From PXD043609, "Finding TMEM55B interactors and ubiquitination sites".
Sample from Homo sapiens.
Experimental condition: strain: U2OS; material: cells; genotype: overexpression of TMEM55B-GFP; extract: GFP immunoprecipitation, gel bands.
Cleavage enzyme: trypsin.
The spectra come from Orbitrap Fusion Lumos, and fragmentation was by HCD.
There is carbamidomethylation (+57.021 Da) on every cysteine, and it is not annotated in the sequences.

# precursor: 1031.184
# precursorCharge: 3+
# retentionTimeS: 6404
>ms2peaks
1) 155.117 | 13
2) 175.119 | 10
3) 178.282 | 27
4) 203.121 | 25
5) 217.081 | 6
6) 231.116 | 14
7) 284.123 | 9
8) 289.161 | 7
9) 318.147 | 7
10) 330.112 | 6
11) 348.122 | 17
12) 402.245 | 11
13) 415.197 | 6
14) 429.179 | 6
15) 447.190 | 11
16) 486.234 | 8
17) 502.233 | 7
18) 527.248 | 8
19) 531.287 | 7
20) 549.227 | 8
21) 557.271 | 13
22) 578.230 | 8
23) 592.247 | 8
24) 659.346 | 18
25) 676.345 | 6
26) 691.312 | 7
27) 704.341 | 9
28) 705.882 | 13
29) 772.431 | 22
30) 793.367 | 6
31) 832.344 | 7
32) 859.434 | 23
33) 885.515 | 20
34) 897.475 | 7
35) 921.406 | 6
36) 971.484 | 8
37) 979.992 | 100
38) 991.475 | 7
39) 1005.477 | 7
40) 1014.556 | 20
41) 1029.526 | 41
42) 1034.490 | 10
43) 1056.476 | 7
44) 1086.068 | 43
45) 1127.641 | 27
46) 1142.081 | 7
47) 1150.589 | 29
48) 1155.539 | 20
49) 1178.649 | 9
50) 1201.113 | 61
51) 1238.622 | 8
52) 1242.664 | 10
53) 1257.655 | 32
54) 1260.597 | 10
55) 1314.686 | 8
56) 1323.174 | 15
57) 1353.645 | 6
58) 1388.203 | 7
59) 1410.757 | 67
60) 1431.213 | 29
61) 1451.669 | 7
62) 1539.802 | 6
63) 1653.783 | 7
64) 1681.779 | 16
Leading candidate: unassigned
Measured neutral mass: 3090.530 Da